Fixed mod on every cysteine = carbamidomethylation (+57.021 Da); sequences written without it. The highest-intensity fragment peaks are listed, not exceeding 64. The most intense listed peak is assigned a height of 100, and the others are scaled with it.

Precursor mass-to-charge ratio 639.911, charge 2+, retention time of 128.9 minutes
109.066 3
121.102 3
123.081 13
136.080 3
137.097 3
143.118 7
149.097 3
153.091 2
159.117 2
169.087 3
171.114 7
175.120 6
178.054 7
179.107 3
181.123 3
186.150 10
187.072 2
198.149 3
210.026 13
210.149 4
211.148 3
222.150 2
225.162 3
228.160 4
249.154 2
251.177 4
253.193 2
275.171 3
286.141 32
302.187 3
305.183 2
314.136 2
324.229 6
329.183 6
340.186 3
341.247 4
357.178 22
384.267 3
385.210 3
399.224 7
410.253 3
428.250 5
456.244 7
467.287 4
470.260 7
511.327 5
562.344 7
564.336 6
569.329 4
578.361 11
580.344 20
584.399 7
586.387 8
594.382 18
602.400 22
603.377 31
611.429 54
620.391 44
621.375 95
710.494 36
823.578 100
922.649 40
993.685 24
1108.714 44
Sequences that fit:
  AVDAVLVPLLLR | secure, 99%
PTMs: none | Chemical formula: C60H107N15O15 | Theoretical neutral mass: 1277.8071 Da | Matched intensity: 50% | Protein's organism: Chlamydomonas reinhardtii | Precursor neutral mass: 1277.807 Da | Order not fixed by the main ion series: A1-V2, P8-L11
Marked peaks: 143.118 (a2), 171.114 (b2), 175.120 (y1), 187.072 (internal-DA), 286.141 (b3), 324.229 (internal-PLL), 329.183 (a4), 357.178 (b4), 385.210 (internal-VDAV), 399.224 (internal-DAVL), 428.250 (a5), 456.244 (b5), 569.329 (b6), 611.429 (y5), 710.494 (y6), 823.578 (y7), 922.649 (y8), 993.685 (y9), 1108.714 (y10)

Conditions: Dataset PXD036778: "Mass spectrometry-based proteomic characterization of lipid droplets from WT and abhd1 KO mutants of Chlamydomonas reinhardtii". The origin of the sample is Chlamydomonas reinhardtii. Recorded for this sample: material: isolated lipid droplets; treatment: nitrogen starvation; genotype: wild type. Cleaved with trypsin. Mass spectrometer used: Q Exactive HF.